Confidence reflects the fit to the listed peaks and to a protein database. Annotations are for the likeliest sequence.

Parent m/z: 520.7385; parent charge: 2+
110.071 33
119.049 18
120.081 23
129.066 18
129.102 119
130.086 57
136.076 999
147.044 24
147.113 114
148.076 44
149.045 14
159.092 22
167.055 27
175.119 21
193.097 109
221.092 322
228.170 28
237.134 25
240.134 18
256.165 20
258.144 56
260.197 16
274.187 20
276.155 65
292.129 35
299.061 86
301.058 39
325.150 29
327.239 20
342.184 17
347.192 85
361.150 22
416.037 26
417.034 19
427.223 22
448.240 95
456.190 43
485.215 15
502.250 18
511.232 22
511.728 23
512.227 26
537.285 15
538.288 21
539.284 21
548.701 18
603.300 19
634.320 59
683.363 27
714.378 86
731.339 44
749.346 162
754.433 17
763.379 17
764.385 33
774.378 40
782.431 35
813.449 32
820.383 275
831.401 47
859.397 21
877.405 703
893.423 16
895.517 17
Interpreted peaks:
147.113	y1+
276.155	y2+
347.192	y3+
448.240	y4+
634.320	y5+
749.346	y6+
820.383	y7+
877.405	y8+
221.092	b2+
292.129	b3+
129.102	y1-H2O+
130.086	y1-NH3+
258.144	y2-H2O+
731.339	y6-H2O+
859.397	y8-H2O+
193.097	a2+
511.728	precursor-H2O++
512.227	precursor-NH3++
129.066	int. GA
136.076	imm(Y)
159.092	imm(W)
Best match: YGAS(fo)WTAEK
Confidence: fairly confident
Close rivals: n/a
PTMs: formylation on S4 | Molecular formula: C47H65N11O16 | Calculated mass: 1039.4611 Da | Share of listed intensity explained: 74% | Bond coverage: 8 of 8 | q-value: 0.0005 | Source protein: Neprilysin (MME, P08473) | Protein positions: 178-186 | Species: Homo sapiens

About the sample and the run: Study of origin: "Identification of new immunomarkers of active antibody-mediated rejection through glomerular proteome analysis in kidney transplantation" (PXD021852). Species: Homo sapiens. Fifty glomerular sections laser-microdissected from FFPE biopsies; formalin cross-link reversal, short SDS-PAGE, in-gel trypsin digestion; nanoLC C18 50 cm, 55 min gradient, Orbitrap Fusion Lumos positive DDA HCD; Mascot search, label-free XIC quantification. The sample: material: laser-microdissected glomeruli from FFPE kidney allograft biopsy. Peptides were generated by digestion with trypsin. Instrument = Orbitrap Fusion Lumos.